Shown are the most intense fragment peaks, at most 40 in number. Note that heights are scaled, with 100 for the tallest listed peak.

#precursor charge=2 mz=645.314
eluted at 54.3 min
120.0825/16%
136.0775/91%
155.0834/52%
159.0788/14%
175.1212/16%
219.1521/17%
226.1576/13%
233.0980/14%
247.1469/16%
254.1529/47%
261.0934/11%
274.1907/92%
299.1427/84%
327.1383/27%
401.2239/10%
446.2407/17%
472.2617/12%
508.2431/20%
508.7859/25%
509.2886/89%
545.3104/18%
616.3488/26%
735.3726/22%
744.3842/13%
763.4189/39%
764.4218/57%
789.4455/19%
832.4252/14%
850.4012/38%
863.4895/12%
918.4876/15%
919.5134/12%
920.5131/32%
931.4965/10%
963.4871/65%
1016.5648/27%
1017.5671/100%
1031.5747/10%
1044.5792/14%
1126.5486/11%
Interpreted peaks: 136.0775 is imm Y, 175.1212 is y1, 299.1427 is a2, 327.1383 is b2, 508.2431 is y4, 735.3726 is y6, 850.4012 is y7, 963.4871 is y8, 1126.5486 is y9
Suggested sequence: YYLDNLMMAR
Reliability: 0.99
Mods: none
Monoisotopic mass: 1288.5944 Da
Cleavages seen: 6 of 9
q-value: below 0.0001
Probable co-eluting peptide: TGIPGVFAVGDVR (2+), giving 159.0788 is b2, 274.1907 is y2, 446.2407 is y4, 545.3104 is y5, 616.3488 is y6, 763.4189 is y7, 919.5134 is y9, 1016.5648 is y10

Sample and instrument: Recorded for this sample: material: bacterial cells; medium: meat simulation medium; time: exponential growth phase. Enzyme used for proteolysis: trypsin. Fragmentation: HCD; instrument: Q Exactive HF-X.